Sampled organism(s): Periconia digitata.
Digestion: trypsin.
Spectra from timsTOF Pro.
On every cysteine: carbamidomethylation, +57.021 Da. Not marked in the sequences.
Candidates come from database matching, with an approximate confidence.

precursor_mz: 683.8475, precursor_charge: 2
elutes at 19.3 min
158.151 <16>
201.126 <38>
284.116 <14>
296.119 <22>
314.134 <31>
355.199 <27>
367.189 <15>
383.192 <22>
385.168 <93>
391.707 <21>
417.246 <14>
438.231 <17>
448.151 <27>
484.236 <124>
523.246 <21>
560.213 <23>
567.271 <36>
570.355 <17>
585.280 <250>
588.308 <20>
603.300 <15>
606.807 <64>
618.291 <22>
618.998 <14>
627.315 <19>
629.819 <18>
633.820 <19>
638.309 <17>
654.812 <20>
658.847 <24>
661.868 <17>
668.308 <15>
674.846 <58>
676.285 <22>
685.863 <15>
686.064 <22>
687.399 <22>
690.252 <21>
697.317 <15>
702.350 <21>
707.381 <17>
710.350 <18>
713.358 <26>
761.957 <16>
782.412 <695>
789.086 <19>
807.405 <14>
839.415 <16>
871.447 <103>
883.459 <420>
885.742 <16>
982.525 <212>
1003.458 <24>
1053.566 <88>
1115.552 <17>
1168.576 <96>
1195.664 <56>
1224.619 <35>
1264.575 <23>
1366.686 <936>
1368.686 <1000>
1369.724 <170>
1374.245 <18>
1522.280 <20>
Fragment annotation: y3 (417.246) | y5 (588.308) | y7 (782.412) | y7++ (391.707) | y8 (883.459) | y9 (982.525) | y10 (1053.566) | y11 (1168.576) | b3 (314.134) | b4 (385.168) | b5 (484.236) | b6 (585.280) | y7-NH3++ (383.192) | b3-H2O (296.119) | b6-H2O (567.271) | parent-H2O++ (674.846) | parent (1366.686)
Ranking:
  TPDAVTPPNGLER (confident)
Elemental formula: C58H95N17O21; Calculated monoisotopic mass: 1365.6888 Da; Taxon: Periconia digitata; Observed mass: 1365.680 Da